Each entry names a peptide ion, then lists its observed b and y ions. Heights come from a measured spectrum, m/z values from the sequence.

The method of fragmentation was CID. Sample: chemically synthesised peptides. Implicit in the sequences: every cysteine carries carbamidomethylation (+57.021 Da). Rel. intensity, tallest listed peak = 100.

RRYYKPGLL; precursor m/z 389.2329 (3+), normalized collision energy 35
132.102 = 12 "y(1)", 157.108 = 1 "b(2)++", 238.640 = 1 "b(3)++", 245.186 = 4 "y(2)", 264.181 = 1 "y(5)++",
302.207 = 1 "y(3)", 313.210 = 1 "b(2)", 320.172 = 1 "b(4)++", 345.713 = 78 "y(6)++", 384.219 = 15 "b(5)++",
399.260 = 3 "y(4)", 427.245 = 2 "y(7)++", 432.746 = 2 "b(6)++", 461.256 = 26 "b(7)++", 476.273 = 1 "b(3)",
517.798 = 100 "b(8)++", 639.336 = 1 "b(4)", 690.419 = 1 "y(6)", 767.431 = 1 "b(5)", 853.482 = 1 "y(7)",
864.484 = 1 "b(6)", 921.505 = 1 "b(7)"

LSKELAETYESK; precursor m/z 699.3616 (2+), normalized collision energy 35
201.123 = 1 "b(2)", 234.145 = 17 "y(2)", 329.218 = 8 "b(3)", 363.187 = 7 "y(3)", 386.216 = 1 "b(7)++",
414.193 = 1 "y(7)++", 436.740 = 1 "b(8)++", 458.261 = 37 "b(4)", 526.251 = 15 "y(4)", 535.256 = 5 "y(9)++",
571.345 = 31 "b(5)", 599.304 = 85 "y(10)++", 626.309 = 2 "b(11)++", 627.298 = 34 "y(5)", 642.382 = 72 "b(6)",
642.820 = 58 "y(11)++", 756.341 = 48 "y(6)", 771.425 = 20 "b(7)", 827.378 = 97 "y(7)", 872.472 = 10 "b(8)",
940.462 = 97 "y(8)", 1035.536 = 9 "b(9)", 1069.505 = 100 "y(9)", 1164.578 = 32 "b(10)", 1197.600 = 7 "y(10)",
1251.610 = 7 "b(11)", 1284.632 = 2 "y(11)"

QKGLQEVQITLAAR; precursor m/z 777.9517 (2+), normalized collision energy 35
246.156 = 10 "y(2)", 257.161 = 5 "b(2)", 314.182 = 5 "b(3)", 317.193 = 17 "y(3)", 392.222 = 3 "b(7)++",
427.266 = 9 "b(4)", 430.277 = 30 "y(4)", 436.272 = 4 "y(8)++", 456.251 = 6 "b(8)++", 531.325 = 75 "y(5)",
555.325 = 4 "b(5)", 563.317 = 3 "b(10)++", 619.859 = 7 "b(11)++", 621.364 = 3 "y(11)++", 644.409 = 51 "y(6)",
655.377 = 9 "b(12)++", 684.367 = 12 "b(6)", 690.896 = 8 "b(13)++", 713.922 = 70 "y(13)++", 772.468 = 45 "y(7)",
783.436 = 1 "b(7)", 871.536 = 83 "y(8)", 911.495 = 5 "b(8)", 1000.579 = 91 "y(9)", 1024.579 = 19 "b(9)",
1125.626 = 10 "b(10)", 1128.637 = 72 "y(10)", 1238.710 = 8 "b(11)", 1241.721 = 16 "y(11)", 1298.743 = 100 "y(12)",
1309.747 = 8 "b(12)", 1380.785 = 7 "b(13)", 1426.838 = 3 "y(13)"

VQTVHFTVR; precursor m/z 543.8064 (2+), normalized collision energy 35
175.119 = 6 "y(1)", 228.134 = 22 "b(2)", 274.187 = 3 "y(2)", 283.158 = 1 "b(5)++", 329.182 = 13 "b(3)",
330.185 = 10 "y(5)++", 356.692 = 2 "b(6)++", 375.235 = 13 "y(3)", 379.719 = 2 "y(6)++", 407.216 = 1 "b(7)++",
428.250 = 3 "b(4)", 430.243 = 32 "y(7)++", 456.751 = 2 "b(8)++", 494.272 = 13 "y(8)++", 522.303 = 33 "y(4)",
565.309 = 10 "b(5)", 659.362 = 68 "y(5)", 712.378 = 7 "b(6)", 758.431 = 31 "y(6)", 813.425 = 3 "b(7)",
859.478 = 100 "y(7)", 912.494 = 6 "b(8)", 987.537 = 2 "y(8)"

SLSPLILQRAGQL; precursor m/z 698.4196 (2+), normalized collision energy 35
201.123 = 1 "b(2)", 260.160 = 2 "y(2)", 288.155 = 3 "b(3)", 317.182 = 3 "y(3)", 385.208 = 1 "b(4)",
388.219 = 5 "y(4)", 393.235 = 1 "y(7)++", 449.777 = 1 "y(8)++", 498.292 = 5 "b(5)", 504.814 = 1 "b(9)++",
506.319 = 1 "y(9)++", 544.320 = 23 "y(5)", 554.846 = 100 "y(10)++", 568.843 = 4 "b(11)++", 598.362 = 50 "y(11)++",
611.376 = 16 "b(6)", 632.872 = 25 "b(12)++", 672.379 = 23 "y(6)", 724.460 = 8 "b(7)", 785.463 = 44 "y(7)",
852.519 = 9 "b(8)", 898.547 = 16 "y(8)", 1008.620 = 17 "b(9)", 1011.631 = 2 "y(9)", 1079.657 = 16 "b(10)",
1108.684 = 13 "y(10)", 1136.679 = 8 "b(11)", 1195.716 = 5 "y(11)", 1264.737 = 1 "b(12)"